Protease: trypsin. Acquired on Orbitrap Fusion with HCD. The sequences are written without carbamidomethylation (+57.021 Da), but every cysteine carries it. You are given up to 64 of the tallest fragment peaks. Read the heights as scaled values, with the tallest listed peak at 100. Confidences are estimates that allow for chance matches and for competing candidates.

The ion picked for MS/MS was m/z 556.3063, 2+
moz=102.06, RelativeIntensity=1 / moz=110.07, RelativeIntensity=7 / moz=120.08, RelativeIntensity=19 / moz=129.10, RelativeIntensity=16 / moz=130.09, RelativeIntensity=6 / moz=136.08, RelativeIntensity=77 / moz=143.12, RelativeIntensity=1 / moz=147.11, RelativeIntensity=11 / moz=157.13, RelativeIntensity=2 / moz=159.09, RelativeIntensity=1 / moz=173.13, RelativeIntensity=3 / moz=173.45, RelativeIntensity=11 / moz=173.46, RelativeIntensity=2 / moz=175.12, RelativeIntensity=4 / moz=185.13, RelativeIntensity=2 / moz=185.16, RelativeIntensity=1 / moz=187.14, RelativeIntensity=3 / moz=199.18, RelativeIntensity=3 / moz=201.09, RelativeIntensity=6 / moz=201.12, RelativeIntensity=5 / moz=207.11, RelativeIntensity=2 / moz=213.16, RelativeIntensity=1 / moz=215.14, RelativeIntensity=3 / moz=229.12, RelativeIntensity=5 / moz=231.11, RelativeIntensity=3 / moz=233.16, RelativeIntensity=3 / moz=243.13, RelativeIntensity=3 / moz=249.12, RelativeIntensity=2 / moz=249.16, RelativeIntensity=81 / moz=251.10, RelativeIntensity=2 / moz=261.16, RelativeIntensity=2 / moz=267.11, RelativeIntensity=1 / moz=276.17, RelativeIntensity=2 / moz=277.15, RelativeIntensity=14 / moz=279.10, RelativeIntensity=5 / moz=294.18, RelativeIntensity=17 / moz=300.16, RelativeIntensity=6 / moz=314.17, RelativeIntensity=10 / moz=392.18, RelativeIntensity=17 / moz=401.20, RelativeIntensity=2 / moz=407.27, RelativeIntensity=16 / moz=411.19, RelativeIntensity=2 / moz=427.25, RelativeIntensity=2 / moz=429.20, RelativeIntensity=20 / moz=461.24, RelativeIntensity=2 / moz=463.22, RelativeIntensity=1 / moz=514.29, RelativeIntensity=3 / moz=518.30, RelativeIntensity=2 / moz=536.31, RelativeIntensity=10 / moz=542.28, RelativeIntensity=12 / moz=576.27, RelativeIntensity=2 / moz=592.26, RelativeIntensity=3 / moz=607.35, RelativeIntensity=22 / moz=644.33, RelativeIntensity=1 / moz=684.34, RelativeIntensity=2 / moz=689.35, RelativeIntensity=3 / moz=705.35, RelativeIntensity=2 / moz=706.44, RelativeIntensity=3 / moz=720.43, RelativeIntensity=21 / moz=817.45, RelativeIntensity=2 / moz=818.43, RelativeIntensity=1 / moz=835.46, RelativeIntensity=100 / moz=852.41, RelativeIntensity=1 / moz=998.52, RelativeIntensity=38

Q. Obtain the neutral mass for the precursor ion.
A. First m/z − 1.00728, then × 2: 1110.598 Da.

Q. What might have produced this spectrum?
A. LYDLAELFK, probability 99%

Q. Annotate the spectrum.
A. 147.11 y1 | 294.18 y2 | 407.27 y3 | 536.31 y4 | 607.35 y5 | 720.43 y6 | 835.46 y7 | 998.52 y8 | 277.15 b2 | 392.18 b3 | 705.35 b6 | 818.43 b7 | 129.10 y1-H2O | 130.09 y1-NH3 | 276.17 y2-H2O | 518.30 y4-H2O | 817.45 y7-H2O | 249.16 a2 | 157.13 internal LA-CO | 185.13 internal LA | 201.09 internal AE | 201.12 internal DL-CO | 215.14 internal EL-CO | 229.12 internal DL | 233.16 internal LF-CO | 243.13 internal EL | 251.10 internal YD-CO | 261.16 internal LF | 279.10 internal YD | 300.16 internal DLA | 314.17 internal LAE | 427.25 internal LAEL | 429.20 internal DLAE | 461.24 internal AELF | 463.22 internal YDLA | 102.06 imm E | 120.08 imm F | 136.08 imm Y

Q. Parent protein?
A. Transcriptional regulator (CFH80_03815, A0A2D3WED6, Sulfurospirillum cavolei), residues 29 to 37; the same sequence is also encoded elsewhere (other genes: 1).